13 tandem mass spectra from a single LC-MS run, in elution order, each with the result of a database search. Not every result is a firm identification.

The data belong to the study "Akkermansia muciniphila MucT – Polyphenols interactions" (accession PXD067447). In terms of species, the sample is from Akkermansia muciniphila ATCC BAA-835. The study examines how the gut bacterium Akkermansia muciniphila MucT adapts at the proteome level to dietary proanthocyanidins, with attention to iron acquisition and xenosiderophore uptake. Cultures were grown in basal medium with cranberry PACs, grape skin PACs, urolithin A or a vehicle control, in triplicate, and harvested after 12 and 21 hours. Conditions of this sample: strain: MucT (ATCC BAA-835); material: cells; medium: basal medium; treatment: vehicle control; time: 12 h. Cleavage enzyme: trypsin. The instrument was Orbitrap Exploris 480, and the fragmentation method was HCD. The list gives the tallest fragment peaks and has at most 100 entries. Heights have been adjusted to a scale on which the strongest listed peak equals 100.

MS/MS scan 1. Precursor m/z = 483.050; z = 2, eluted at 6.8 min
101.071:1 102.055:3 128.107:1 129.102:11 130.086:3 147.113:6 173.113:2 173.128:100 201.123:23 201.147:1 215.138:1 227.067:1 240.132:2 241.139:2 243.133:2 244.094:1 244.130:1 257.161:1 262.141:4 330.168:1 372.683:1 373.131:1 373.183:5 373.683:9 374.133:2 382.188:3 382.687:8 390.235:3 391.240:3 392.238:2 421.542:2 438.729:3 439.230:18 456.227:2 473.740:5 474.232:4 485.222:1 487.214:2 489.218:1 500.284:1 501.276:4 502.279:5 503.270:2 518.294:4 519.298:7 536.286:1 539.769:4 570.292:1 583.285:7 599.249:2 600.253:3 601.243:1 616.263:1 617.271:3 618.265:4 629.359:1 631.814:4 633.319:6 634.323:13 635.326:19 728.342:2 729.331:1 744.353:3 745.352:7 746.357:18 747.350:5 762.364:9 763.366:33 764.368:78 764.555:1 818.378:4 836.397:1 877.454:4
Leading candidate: unidentified
Some peaks fit a peptide that may have been co-isolated: SLEDQKDK, charge 2, m/z 481.74; its peaks: y1 147.113, b2 201.123, y2 262.141, b3 330.168, y3 390.235, y4 518.294, y5 633.319, y6 762.364

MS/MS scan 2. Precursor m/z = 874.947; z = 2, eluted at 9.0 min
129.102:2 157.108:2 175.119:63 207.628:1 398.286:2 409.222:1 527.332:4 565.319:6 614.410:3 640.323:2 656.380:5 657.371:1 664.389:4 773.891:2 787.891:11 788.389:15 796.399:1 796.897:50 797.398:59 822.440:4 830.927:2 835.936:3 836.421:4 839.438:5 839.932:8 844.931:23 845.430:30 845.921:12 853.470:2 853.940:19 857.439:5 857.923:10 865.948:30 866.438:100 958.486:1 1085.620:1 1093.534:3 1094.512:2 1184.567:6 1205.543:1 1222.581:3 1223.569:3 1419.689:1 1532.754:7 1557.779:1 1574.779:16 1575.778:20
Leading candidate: none found

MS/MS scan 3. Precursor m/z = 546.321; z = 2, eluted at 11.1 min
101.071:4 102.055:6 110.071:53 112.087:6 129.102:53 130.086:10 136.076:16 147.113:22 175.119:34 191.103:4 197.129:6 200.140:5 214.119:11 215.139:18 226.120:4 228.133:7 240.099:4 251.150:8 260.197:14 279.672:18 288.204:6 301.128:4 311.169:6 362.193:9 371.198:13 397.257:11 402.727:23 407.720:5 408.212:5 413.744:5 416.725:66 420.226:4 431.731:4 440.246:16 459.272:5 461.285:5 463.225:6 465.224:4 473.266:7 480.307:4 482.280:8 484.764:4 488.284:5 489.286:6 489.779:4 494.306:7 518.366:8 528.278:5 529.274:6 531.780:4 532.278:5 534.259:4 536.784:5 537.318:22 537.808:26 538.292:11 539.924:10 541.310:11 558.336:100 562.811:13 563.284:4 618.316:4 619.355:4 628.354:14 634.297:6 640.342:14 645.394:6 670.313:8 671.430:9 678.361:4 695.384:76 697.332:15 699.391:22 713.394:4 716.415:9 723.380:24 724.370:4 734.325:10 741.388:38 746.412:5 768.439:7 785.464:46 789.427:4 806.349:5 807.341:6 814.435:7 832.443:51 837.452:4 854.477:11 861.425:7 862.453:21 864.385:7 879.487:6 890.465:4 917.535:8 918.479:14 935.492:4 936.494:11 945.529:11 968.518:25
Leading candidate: no confident match

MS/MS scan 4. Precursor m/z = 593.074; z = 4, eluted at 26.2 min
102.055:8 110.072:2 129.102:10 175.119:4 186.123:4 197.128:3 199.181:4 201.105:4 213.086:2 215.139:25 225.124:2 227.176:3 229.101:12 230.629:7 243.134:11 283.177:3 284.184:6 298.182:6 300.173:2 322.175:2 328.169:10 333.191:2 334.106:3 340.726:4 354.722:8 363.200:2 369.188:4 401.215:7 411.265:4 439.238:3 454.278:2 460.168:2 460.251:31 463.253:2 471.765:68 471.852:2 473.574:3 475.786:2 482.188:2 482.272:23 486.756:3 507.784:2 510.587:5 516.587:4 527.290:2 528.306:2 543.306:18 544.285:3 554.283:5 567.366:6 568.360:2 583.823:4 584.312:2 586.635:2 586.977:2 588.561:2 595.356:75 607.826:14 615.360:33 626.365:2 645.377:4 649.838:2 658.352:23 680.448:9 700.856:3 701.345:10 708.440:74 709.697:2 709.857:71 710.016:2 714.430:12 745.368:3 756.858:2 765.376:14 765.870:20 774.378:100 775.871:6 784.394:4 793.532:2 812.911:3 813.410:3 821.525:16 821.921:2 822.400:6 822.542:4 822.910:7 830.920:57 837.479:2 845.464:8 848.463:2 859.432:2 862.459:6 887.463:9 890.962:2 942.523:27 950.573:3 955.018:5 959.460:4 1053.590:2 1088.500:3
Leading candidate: PRDIIILECTEAKAEGK(+42.01)PTSR 0.55 or PRDIIILECTEAK(+42.01)AEGKPTSR 0.35
The peaks do not settle the modification site.
Species: Akkermansia muciniphila
Ions assigned for the first candidate:
175.119	y1
363.200	y3
460.251	y4
230.629	y4²⁺
887.463	y8
369.188	b3
482.272	b4
595.356	b5
298.182	b5²⁺
708.440	b6
354.722	b6²⁺
821.525	b7
411.265	b7²⁺
950.573	b8
475.786	b8²⁺
527.290	b9²⁺
649.838	y12-H2O²⁺
701.345	y13-H2O²⁺
765.870	y14-H2O²⁺
822.400	y15-H2O²⁺
454.278	a4
567.366	a5
680.448	a6
793.532	a7
588.561	p-H2O⁴⁺
334.106	int(ECT)
102.055	E immonium

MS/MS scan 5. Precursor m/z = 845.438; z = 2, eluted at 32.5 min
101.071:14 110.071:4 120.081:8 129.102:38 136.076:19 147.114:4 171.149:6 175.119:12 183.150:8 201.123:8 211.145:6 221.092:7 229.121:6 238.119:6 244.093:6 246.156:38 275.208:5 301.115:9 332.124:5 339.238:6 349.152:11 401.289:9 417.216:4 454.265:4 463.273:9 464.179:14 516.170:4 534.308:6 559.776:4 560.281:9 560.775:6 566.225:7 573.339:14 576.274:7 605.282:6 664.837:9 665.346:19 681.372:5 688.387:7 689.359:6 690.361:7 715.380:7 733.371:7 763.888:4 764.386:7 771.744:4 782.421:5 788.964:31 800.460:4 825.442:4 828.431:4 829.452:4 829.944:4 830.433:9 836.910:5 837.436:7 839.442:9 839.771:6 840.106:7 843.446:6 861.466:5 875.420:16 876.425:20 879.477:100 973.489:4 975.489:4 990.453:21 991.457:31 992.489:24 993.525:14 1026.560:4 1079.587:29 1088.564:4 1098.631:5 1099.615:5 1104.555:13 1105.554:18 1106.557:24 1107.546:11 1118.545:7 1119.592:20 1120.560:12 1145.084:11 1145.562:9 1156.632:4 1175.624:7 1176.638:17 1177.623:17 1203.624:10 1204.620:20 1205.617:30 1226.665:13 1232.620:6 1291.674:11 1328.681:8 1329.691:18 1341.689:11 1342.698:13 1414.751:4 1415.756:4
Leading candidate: no confident match
Some peaks fit a peptide that may have been co-isolated: YGQDFSIPTFAGMKK, charge 2, m/z 845.42; its peaks: y1 147.114, b2 221.092, y2 275.208, b3 349.152, y4 463.273, b4 464.179, y5 534.308, y6 681.372, y7 782.421, y8 879.477, y10 1079.587, y11 1226.665, y12 1341.689

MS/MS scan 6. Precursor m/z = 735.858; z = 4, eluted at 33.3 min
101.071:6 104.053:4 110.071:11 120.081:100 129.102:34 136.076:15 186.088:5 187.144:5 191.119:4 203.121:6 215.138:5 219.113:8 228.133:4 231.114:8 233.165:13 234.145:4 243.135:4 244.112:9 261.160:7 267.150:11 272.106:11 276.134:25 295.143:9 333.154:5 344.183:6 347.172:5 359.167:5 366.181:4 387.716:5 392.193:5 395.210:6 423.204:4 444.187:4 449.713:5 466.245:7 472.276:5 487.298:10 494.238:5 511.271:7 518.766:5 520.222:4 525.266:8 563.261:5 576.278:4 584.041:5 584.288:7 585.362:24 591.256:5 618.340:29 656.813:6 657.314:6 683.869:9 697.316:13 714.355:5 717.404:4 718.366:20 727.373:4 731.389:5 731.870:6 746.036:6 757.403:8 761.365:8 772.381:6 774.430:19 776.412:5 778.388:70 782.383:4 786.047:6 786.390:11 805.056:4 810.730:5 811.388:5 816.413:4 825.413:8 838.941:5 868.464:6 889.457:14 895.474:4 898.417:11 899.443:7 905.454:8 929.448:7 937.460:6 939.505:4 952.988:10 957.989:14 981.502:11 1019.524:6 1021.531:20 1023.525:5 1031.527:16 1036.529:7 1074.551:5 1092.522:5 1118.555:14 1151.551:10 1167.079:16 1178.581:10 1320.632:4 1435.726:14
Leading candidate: not identified
Some peaks fit a peptide that may have been co-isolated: KTLEIPADAKGNQFYLDFDGVMSRPK, charge 4, m/z 735.88; its peaks: b4 472.276, y4 487.298, b5 585.362, y5 618.340, y6 717.404, y7 774.430, y8 889.457, y9 1036.529, y10 1151.551

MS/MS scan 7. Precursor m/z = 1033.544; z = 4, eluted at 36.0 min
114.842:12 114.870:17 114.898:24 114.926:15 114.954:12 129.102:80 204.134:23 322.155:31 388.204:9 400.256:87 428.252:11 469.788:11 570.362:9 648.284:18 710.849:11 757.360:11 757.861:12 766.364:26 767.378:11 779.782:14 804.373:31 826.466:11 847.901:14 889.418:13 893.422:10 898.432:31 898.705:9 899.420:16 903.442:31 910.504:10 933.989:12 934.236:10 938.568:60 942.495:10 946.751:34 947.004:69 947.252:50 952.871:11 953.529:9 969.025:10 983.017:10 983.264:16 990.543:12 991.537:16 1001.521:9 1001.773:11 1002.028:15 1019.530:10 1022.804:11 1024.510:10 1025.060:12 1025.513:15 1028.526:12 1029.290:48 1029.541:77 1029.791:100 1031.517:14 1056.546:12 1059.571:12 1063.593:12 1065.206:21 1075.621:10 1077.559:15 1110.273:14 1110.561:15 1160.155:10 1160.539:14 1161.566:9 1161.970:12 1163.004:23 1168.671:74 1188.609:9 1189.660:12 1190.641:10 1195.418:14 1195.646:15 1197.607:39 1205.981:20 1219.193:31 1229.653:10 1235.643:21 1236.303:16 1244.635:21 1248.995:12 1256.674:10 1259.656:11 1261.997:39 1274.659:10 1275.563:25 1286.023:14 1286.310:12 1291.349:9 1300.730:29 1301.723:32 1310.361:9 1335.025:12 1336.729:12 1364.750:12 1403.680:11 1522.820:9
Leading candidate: unassigned

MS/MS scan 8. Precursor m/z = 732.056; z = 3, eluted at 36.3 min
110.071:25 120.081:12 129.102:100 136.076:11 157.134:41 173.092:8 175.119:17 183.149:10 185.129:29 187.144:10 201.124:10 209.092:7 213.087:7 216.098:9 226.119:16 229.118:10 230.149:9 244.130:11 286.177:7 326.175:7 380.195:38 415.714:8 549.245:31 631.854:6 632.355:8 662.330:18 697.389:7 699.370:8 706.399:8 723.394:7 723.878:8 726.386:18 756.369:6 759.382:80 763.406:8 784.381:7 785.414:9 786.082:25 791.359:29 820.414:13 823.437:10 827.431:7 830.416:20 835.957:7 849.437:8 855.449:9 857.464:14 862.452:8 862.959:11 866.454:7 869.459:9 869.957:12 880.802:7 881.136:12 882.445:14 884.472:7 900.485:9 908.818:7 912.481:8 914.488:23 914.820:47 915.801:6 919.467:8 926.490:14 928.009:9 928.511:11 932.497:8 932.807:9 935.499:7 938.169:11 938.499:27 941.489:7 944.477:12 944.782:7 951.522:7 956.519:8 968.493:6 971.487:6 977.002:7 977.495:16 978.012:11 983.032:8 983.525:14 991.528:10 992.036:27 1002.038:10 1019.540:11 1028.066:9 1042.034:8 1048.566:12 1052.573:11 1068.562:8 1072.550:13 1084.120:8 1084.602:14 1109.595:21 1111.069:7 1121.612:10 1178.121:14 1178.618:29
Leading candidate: no reliable match

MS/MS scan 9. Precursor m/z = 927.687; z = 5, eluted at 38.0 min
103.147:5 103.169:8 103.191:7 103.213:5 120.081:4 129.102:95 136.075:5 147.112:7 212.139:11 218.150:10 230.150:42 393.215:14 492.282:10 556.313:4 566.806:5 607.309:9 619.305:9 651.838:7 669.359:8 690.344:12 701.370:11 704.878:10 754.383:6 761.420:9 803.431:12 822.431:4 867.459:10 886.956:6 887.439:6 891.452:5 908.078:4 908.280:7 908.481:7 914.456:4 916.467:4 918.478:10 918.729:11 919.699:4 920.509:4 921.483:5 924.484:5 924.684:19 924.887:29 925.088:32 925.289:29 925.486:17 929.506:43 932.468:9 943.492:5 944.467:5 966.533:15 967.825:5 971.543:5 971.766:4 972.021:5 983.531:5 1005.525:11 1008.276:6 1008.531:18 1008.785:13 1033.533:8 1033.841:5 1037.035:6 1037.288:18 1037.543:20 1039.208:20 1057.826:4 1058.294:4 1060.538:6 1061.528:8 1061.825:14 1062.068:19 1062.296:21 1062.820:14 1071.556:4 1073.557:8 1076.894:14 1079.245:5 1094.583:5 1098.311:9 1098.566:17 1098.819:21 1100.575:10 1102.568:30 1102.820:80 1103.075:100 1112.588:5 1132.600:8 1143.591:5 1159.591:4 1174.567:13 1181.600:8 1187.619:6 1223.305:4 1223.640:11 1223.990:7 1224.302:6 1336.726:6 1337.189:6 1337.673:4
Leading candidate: unidentified

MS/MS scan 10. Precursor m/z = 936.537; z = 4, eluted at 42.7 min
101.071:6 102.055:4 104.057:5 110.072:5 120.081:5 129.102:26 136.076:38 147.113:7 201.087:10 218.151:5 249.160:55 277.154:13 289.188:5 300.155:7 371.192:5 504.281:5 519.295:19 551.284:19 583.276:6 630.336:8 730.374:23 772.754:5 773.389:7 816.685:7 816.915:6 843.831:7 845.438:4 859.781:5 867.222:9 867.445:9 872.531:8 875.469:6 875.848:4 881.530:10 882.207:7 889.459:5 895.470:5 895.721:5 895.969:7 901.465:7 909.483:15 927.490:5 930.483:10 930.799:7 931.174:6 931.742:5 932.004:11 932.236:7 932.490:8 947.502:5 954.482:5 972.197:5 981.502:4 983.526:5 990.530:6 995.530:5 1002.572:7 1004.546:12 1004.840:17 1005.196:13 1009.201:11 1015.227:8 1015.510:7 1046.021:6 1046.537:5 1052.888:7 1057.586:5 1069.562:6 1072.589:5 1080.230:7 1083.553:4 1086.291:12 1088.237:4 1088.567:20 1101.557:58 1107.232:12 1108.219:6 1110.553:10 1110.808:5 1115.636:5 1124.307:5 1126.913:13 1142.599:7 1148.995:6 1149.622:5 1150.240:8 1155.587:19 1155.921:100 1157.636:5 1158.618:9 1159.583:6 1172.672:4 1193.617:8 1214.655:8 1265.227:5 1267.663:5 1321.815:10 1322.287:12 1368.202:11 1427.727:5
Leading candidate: not identified

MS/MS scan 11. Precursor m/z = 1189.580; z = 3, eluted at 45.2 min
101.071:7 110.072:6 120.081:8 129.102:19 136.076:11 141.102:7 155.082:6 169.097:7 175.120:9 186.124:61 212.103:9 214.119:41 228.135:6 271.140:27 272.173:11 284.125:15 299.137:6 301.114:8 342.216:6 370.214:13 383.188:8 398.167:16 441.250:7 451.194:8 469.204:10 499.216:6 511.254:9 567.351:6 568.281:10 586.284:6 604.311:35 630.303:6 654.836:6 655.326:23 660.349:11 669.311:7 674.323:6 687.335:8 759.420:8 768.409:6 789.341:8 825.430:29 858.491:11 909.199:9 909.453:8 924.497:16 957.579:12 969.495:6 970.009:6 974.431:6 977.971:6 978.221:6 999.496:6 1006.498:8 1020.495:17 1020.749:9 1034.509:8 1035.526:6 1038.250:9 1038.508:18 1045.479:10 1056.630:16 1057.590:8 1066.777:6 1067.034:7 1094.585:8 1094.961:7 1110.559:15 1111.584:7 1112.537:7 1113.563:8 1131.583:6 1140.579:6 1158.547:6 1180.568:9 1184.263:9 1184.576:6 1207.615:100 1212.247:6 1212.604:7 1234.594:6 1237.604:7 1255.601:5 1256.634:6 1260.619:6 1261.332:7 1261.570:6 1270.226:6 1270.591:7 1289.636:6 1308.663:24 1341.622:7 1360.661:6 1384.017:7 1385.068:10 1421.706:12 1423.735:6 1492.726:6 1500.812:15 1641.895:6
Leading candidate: no reliable match
Some peaks fit a peptide that may have been co-isolated: TALPLAPNIHPTCDLGQVKDAELIVVVVPSVAMR, charge 3, m/z 1189.66; its peaks: y1 175.120, b6 567.351, y6 660.349, y7 759.420, y8 858.491, y10 1056.630

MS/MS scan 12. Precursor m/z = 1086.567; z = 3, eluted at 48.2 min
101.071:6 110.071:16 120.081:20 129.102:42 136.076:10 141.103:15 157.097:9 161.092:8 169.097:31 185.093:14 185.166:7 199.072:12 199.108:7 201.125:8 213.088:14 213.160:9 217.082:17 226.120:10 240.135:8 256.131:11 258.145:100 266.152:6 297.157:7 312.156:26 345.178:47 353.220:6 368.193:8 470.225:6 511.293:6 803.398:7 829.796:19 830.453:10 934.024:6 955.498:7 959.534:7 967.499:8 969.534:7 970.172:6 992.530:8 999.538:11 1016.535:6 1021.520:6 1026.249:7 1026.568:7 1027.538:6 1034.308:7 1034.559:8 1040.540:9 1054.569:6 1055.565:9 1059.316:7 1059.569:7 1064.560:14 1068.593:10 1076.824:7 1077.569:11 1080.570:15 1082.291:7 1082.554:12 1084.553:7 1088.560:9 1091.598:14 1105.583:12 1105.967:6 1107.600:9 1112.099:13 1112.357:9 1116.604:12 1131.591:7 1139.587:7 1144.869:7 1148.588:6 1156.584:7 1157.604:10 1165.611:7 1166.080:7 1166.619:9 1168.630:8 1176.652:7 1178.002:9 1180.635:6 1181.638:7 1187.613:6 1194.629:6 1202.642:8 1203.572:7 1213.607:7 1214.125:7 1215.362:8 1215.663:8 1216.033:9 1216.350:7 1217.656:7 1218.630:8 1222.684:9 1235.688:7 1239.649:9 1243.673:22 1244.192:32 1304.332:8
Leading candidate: no peptide assigned

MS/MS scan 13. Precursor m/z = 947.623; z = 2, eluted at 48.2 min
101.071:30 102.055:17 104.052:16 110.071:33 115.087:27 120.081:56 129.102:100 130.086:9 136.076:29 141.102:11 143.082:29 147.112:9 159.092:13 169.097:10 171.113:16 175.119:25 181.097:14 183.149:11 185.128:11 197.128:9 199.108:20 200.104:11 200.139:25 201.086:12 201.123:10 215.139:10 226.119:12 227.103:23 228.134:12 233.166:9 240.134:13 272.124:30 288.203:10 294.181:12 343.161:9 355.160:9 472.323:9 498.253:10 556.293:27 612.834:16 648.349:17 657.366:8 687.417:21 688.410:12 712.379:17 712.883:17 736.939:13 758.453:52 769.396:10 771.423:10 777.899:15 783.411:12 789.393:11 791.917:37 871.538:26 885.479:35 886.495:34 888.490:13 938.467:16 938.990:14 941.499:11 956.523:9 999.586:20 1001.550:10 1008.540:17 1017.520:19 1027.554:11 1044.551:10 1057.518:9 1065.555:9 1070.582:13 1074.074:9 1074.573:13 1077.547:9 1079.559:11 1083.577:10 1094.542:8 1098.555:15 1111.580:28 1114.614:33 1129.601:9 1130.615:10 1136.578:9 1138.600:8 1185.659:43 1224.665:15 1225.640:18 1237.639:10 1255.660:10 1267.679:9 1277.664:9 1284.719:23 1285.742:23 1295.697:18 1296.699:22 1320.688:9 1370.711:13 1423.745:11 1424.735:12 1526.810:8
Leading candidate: TLILQQLKKRIASLIR 0.35 or another sequence or form 0.65
Ions assigned:
175.119	y1
288.203	y2
215.139	b2
197.128	b2-H2O
101.071	Q immonium
Probable second peptide in the scan: LSALRTENPELAQMVADQIANTALLR, charge 3, m/z 946.85; its peaks: b2 201.123, y4 472.323, y6 687.417, y7 758.453, y8 871.538, b8 885.479, b10 1111.580, y11 1185.659, b11 1224.665, y12 1284.719, b12 1295.697, b13 1423.745